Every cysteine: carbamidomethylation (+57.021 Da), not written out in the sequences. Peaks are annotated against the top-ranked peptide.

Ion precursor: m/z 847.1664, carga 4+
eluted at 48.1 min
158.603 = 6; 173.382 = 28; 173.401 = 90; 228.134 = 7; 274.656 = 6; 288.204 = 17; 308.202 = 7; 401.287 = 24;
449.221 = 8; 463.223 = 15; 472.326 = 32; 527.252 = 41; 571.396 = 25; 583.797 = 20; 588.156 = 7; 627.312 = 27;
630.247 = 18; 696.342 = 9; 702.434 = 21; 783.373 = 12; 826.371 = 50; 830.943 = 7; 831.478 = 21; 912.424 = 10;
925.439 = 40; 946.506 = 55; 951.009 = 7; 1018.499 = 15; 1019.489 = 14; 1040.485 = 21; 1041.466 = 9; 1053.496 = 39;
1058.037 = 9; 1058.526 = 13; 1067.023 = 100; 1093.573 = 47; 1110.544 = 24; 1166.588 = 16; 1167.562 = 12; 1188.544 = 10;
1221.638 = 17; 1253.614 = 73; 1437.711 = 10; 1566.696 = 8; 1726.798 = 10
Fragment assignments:
* 288.204 = y2
* 401.287 = y3
* 472.326 = y4
* 571.396 = y5
* 702.434 = y6
* 831.478 = y7
* 946.506 = y8
* 1093.573 = y9
* 1221.638 = y10
* 1437.711 = y12
* 1726.798 = y14
* 1067.023 = y18++
* 1110.544 = y19++
* 630.247 = b6
* 826.371 = b8
* 925.439 = b9
* 463.223 = b9++
* 1053.496 = b10
* 527.252 = b10++
* 1166.588 = b11
* 583.797 = b11++
* 1253.614 = b12
* 627.312 = b12++
* 1018.499 = b19++
* 228.134 = internal-VQ
* 696.342 = internal-PPLVCE
Top candidate: ADDRGDPVVQLSPPLVCESEQFDEMVAILR (prob. 0.99)
Mods: only the fixed ones
Theoretical neutral mass: 3384.6330 Da
Precursor mass error: +1.0 ppm
Matched intensity: 73%
Bond coverage: 18 of 29
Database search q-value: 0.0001
Protein: L-lysine--8-amino-7-oxononanoate transaminase (bioK1, A0A0D8FYE0)
Taxon: Ferrimicrobium acidiphilum
Stretches of unproven order: A1-D6, P7-V8, P13-V16, C17-E18, L29-R30

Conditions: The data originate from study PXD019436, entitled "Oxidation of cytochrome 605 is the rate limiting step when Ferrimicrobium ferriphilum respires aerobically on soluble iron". Organism(s): Ferrimicrobium acidiphilum DSM 19497. Experimental condition: run type: fraction series; strain: DSM 19497; material: cells; fraction: basic reverse phase fraction 11. Digestion of the proteins employed trypsin. Instrument: Orbitrap Fusion; fragmentation: HCD.